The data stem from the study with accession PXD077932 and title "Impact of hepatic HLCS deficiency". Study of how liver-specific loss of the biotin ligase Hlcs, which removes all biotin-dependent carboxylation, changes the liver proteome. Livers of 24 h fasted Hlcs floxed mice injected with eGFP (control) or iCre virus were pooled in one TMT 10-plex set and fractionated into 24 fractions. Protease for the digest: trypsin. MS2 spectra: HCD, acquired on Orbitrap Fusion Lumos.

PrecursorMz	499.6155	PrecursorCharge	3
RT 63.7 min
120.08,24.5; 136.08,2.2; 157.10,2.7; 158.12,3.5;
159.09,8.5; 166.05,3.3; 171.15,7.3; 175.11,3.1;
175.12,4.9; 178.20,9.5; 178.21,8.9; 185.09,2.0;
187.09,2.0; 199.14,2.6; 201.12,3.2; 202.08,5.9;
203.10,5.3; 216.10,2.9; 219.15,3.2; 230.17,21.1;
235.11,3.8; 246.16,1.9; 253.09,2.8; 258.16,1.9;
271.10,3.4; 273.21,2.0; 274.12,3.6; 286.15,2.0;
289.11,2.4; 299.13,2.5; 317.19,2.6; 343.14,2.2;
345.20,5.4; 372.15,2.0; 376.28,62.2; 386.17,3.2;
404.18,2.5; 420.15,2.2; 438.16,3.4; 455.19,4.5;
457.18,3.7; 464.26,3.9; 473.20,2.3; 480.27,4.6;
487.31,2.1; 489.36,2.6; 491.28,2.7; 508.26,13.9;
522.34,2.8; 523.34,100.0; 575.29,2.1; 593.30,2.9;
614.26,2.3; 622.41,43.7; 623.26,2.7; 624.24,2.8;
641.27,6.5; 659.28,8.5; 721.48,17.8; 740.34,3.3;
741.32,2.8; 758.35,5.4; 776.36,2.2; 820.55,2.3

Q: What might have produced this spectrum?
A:
  TTNSSWVVVFK[TMT6plex] (prob. 99%)

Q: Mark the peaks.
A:
ion	m/z
imm(F)	120.08
imm(W)	159.09
internal VV-28	171.15
a2	175.11
b2-18	185.09
internal VV	199.14
internal NS	202.08
b2	203.10
internal TN	216.10
tag ion	230.17
internal WV-28	258.16
internal NSS-18	271.10
internal SW	274.12
internal WV	286.15
internal NSS	289.11
b3-18	299.13
y1	376.28
b4-18	386.17
b4	404.18
b5-18	473.20
y2	523.34
y3	622.41
b6-18	659.28
y4	721.48
b7-18	758.35
b7	776.36
y5	820.55

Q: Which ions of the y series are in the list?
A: y1, y2, y3, y4 and y5.